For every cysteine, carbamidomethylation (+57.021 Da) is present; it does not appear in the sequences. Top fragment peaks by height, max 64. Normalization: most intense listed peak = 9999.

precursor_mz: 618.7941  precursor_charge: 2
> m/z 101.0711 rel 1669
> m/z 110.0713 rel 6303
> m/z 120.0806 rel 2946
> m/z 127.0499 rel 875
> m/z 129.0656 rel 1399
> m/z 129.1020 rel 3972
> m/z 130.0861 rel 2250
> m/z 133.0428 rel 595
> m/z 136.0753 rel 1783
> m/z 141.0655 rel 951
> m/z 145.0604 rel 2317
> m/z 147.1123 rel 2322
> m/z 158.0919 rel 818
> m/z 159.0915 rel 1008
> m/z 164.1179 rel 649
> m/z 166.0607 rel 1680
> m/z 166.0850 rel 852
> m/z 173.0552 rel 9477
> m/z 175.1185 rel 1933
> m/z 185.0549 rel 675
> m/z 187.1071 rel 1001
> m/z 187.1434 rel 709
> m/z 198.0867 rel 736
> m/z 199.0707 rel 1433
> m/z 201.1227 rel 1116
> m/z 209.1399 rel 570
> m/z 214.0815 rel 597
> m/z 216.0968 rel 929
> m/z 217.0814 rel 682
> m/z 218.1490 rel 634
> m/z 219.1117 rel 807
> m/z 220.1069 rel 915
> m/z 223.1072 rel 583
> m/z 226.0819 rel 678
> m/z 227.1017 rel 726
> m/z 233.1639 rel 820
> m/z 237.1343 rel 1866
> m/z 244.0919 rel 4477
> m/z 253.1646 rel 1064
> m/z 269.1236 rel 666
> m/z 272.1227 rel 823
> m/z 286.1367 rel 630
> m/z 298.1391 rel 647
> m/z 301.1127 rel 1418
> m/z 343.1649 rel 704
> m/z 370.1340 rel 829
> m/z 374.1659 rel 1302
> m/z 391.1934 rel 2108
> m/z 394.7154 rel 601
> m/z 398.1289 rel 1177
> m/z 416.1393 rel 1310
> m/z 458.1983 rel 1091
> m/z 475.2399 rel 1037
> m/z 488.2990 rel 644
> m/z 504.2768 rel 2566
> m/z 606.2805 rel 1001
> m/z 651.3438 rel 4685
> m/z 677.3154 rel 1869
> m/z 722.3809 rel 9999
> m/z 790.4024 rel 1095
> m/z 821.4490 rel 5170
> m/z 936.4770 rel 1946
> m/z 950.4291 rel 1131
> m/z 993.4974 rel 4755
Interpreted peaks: 101.07 -> internal-GA-CO, 120.08 -> imm(F), 129.07 -> internal-GA, 145.06 -> a2, 173.06 -> b2, 216.10 -> a3, 217.08 -> y2-H2O, 219.11 -> internal-AF, 226.08 -> b3-H2O, 244.09 -> b3, 272.12 -> internal-GDV, 286.14 -> internal-DVA, 301.11 -> b4, 374.17 -> y3-NH3, 391.19 -> y3, 398.13 -> b5-H2O, 416.14 -> b5, 488.30 -> internal-AFIR, 504.28 -> y4, 651.34 -> y5, 722.38 -> y6, 821.45 -> y7, 936.48 -> y8, 993.50 -> y9
Proposed sequence: DGAGDVAFIRES - 0.99
Mods: none; Elemental formula: C52H81N15O20; Theoretical neutral mass: 1235.5782 Da; Explained intensity: 56%; Cleavages seen: 8 of 11; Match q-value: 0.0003; Protein match: Lactotransferrin (LTF, P02788); Species: Homo sapiens; Termini: one end was not made by the enzyme

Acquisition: Species listed for the study: Mycobacterium tuberculosis and Homo sapiens. Experimental condition: extract: FASP tryptic digest. Digestion protease: trypsin. Fragment spectra were generated by HCD and measured on Q Exactive.